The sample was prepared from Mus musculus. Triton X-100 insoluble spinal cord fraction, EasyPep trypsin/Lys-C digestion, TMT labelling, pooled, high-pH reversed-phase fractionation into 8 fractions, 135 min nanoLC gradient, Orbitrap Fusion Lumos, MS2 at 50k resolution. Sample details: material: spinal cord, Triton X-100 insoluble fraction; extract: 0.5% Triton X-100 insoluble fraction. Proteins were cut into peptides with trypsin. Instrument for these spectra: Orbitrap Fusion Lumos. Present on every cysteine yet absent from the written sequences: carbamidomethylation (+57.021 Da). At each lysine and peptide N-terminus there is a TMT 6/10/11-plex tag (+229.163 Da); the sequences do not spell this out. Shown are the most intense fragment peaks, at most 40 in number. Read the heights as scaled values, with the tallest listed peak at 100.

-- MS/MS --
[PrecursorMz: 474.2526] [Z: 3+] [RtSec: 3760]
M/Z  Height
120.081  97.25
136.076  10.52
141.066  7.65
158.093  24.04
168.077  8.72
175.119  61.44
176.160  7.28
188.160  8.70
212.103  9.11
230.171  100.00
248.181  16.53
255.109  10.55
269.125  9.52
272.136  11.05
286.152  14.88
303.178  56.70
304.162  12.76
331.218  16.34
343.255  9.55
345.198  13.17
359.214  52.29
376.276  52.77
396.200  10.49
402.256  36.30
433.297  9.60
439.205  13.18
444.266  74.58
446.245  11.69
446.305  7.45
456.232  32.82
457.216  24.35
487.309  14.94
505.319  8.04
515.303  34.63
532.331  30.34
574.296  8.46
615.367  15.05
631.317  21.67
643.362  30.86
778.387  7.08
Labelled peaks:
- 175.119: y1
- 303.178: y2
- 574.296: y5
- 631.317: y6
- 778.387: y7
- 444.266: b2
- 515.303: b3
- 643.362: b4
- 158.093: y1-NH3
- 286.152: y2-NH3
- 487.309: a3
- 615.367: a4
- 120.081: imm. F
- 230.171: cleaved tag
Proposed sequence: VDAQFGGVDQR
Confidence: 0.99
Mods: only the fixed ones
Calculated monoisotopic mass: 1419.7309 Da
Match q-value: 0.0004
Protein: Tyrosine--tRNA ligase, cytoplasmic (Yars1, Q91WQ3)
Residues: 179-189
Residues whose order the peaks leave open: V1-D2, G7-D9